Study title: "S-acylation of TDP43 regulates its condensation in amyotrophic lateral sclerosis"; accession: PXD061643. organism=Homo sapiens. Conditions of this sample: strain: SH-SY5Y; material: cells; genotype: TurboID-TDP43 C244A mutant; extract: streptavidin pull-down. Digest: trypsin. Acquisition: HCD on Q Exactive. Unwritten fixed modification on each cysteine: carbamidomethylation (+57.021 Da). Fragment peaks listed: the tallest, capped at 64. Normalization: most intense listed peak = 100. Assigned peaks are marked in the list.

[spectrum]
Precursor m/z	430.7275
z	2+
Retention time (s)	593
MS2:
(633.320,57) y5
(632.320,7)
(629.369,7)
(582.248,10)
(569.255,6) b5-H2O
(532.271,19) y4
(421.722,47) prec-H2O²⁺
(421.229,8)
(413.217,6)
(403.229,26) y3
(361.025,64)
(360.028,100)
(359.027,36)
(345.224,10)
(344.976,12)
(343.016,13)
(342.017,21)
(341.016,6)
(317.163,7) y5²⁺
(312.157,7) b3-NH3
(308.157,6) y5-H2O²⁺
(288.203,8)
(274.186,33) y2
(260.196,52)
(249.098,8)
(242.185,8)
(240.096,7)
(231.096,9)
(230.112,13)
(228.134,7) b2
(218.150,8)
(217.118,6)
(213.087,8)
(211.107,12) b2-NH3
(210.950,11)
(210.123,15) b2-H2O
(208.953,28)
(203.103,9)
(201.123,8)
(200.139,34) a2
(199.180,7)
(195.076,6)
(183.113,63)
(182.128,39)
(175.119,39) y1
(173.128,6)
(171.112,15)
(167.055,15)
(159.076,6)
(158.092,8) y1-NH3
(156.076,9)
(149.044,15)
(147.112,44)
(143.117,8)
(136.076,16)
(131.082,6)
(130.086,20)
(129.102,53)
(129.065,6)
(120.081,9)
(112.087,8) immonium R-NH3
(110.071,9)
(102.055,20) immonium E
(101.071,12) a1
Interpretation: QVTEEVR (confidence 99%)
Mods: none | Calculated mass: 859.4399 Da | Mass error: +0.6 ppm | Backbone bonds with an ion: 5 of 6 | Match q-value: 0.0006 | From protein: Nucleoprotein TPR (TPR, P12270) | Organism: Homo sapiens | Observed mass: 859.440 Da